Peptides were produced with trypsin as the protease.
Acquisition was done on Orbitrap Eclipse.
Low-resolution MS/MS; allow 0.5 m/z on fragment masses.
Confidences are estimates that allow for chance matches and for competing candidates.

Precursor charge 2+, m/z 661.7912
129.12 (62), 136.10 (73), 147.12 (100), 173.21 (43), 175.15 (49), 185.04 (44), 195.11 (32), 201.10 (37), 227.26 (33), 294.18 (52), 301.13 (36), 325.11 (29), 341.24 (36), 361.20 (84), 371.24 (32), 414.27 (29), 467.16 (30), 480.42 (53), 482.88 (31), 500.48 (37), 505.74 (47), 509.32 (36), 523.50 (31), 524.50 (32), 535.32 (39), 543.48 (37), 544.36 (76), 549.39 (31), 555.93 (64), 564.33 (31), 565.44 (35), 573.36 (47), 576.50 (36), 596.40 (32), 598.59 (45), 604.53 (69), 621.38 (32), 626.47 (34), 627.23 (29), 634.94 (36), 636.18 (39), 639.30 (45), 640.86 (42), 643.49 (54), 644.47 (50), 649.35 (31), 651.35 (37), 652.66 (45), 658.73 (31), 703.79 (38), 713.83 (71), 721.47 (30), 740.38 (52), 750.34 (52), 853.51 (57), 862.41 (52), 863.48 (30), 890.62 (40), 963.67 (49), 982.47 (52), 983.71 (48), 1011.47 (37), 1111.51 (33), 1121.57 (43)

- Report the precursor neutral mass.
  Mass (neutral) 1321.568 Da, computed as (m/z − 1.00728) × 2.

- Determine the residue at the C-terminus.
  The residue is lysine (K).

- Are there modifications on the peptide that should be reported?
  Nope.

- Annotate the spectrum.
  147.12 -> y1 +K, 294.18 -> y2 +F, 639.30 -> y5 +DDD, 740.38 -> y6 +T, 853.51 -> y7 +L, 982.47 -> y8 +E, 1111.51 -> y9 +E, 341.24 -> b3 +NPE, 129.12 -> y1-H2O, 195.11 -> b2-NH3, 1011.47 -> b9-H2O, 652.66 -> p-H2O(2+)

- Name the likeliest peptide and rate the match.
  NPEELTDDDFK
Match confidence: 0.99
Runners-up: n/a